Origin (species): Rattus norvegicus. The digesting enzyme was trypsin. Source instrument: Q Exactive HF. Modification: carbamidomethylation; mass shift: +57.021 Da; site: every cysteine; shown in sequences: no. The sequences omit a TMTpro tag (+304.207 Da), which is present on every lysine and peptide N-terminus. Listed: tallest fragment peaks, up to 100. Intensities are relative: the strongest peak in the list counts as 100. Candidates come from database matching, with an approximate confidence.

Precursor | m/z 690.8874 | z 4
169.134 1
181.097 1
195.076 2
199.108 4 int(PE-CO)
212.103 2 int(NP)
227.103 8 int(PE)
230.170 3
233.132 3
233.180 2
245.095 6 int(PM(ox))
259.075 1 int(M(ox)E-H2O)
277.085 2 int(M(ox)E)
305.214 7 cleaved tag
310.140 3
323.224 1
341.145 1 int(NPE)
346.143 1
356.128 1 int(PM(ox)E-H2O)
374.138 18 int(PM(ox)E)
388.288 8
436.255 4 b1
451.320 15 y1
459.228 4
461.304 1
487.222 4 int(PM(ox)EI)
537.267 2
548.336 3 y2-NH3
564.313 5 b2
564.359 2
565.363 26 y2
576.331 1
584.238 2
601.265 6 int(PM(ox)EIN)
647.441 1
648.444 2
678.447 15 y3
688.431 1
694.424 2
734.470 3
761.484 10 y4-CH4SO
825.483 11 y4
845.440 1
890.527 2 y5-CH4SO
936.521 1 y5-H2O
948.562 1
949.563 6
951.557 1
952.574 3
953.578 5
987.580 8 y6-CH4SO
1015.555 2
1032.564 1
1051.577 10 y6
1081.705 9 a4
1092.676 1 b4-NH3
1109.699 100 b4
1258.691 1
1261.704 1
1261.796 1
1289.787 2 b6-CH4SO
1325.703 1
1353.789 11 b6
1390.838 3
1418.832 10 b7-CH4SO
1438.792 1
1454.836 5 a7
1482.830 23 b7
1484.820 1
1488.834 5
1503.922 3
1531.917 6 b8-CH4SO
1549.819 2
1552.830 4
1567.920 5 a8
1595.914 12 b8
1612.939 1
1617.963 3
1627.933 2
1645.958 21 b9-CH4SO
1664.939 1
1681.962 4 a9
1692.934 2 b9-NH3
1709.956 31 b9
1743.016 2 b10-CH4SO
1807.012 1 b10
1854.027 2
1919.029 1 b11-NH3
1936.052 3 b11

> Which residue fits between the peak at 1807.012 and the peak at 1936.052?
Delta = 129.040; match: glutamate (E) (residue mass 129.043).

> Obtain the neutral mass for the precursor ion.
2759.520 Da, calculated as (m/z − 1.00728) × 4.

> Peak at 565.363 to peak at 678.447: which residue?
The peaks are 113.084 apart, matching leucine or isoleucine (L/I) with residue mass 113.084.

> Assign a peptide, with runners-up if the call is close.
#1 MQLKPM(ox)EINPEM(ox)LNK (0.99)

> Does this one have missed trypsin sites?
Missed cleavages: none.

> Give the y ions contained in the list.
y1, y2, y3, y4 and y6.

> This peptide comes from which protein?
Ubiquitin carboxyl-terminal hydrolase isozyme L1 (Uchl1, Q00981), residues 1 to 15.

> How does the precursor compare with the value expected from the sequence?
The calculated m/z equals 690.8874; accordingly, the error equals 0.0 ppm.